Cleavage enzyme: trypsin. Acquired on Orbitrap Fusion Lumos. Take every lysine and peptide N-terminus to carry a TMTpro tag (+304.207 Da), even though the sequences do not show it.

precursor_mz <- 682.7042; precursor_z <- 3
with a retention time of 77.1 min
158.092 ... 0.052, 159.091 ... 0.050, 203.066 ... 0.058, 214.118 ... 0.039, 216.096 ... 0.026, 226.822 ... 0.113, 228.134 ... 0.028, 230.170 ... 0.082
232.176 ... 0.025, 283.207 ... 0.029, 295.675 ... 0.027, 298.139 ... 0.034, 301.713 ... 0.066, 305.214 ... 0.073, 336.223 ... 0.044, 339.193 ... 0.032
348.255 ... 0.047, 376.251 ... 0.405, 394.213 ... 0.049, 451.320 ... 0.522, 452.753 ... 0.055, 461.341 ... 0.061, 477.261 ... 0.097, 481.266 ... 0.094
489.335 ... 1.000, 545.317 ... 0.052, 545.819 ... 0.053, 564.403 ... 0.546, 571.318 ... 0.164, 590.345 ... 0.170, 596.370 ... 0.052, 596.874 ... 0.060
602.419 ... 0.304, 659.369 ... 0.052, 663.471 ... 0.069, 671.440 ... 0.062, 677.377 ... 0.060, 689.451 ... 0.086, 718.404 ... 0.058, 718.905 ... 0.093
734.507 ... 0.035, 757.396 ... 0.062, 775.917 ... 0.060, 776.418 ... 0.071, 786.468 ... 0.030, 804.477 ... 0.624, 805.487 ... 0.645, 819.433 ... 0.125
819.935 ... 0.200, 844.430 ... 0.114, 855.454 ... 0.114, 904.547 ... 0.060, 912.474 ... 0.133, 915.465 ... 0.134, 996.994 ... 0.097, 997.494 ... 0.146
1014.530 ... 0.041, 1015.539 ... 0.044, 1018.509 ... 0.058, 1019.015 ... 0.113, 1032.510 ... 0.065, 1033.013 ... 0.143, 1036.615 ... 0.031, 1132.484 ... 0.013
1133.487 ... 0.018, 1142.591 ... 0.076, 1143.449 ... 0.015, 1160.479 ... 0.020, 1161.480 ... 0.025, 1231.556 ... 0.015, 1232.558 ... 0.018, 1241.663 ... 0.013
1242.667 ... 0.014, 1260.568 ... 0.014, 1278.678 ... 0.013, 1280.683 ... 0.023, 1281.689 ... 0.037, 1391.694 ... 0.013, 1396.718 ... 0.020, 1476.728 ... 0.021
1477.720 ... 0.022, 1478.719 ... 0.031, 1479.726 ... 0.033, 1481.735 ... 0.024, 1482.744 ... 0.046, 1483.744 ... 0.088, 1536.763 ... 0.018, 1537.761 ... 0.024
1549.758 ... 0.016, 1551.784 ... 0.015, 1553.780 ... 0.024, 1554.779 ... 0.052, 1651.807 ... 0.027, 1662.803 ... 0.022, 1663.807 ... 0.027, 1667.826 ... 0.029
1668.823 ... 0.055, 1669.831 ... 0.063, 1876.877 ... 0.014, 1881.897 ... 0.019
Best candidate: N(deam)GISQVGAVASWPIADR, 85%
Chemical formula: C84[13C]7H145N23[15N]2O28; Explained intensity: 14%; Residues whose order the peaks leave open: N1-G2, G7-A8, P13-R17
Interpreted peaks:
571.32	y5
757.40	y6
844.43	y7
915.47	y8
1014.53	y9
1142.59	y11
1241.66	y12
477.26	b2
590.35	b3
677.38	b4
158.09	y1-NH3
776.42	y15-H2O(2+)
659.37	b4-H2O
1015.54	b8-NH3
159.09	imm(W)
305.21	whole tag
1242.67	y12 M+1